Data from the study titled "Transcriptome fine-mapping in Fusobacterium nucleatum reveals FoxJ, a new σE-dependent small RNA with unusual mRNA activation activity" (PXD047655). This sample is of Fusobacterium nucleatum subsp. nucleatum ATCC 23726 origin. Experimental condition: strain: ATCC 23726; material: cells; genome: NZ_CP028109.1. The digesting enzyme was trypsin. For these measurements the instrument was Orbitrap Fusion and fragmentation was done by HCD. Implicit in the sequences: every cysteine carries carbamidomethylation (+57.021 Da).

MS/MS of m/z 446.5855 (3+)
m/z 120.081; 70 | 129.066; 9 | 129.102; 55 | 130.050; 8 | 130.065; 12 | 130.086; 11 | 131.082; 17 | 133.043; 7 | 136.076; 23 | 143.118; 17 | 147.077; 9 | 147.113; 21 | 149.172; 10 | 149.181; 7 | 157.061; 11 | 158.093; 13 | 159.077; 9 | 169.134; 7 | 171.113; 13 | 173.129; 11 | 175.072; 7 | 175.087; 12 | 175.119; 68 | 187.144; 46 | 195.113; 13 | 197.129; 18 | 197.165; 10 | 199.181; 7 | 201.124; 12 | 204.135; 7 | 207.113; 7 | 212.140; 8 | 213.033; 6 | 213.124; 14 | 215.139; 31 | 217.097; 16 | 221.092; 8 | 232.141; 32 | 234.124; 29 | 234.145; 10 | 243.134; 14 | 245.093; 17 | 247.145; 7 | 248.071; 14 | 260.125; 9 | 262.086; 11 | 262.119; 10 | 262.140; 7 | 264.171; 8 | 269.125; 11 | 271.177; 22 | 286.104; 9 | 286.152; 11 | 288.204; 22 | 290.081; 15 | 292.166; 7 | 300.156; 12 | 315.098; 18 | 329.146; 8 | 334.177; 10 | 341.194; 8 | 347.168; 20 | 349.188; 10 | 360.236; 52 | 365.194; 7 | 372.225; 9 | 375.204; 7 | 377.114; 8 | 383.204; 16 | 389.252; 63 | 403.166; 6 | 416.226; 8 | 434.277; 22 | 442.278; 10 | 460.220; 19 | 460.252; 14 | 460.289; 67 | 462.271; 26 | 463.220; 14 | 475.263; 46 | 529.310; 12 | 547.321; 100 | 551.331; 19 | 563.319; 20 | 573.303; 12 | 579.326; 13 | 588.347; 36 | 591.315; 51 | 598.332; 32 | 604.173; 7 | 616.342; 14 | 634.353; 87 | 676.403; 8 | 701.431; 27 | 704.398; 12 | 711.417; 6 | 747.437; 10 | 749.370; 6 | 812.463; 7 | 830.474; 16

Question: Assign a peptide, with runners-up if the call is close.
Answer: {"KYGIELSSATIR": "99%"}

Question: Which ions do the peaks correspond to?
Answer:
y5 547.321
y6 634.353
y1 175.119
y4 460.289
y3 389.252
b5 591.315
b4 462.271
Y immonium 136.076
y2 288.204
a4 434.277
y2-NH3 271.177
a5 563.319
y6-H2O 616.342
YGIE internal 463.220
y1-NH3 158.093
b5-H2O 573.303
GIE internal 300.156
b6 704.398
y5-H2O 529.310
y7 747.437
b3 349.188
YGI internal 334.177
y4-H2O 442.278
y3-NH3 372.225
SAT internal 260.125
a6 676.403
a2 264.171
b2 292.166
Likely also present: ERPPVITIMGHVDHGK (4+), giving y1 147.113, y2 204.135, b2 286.152, y3 341.194, b3 383.204, b5 579.326, y7 749.370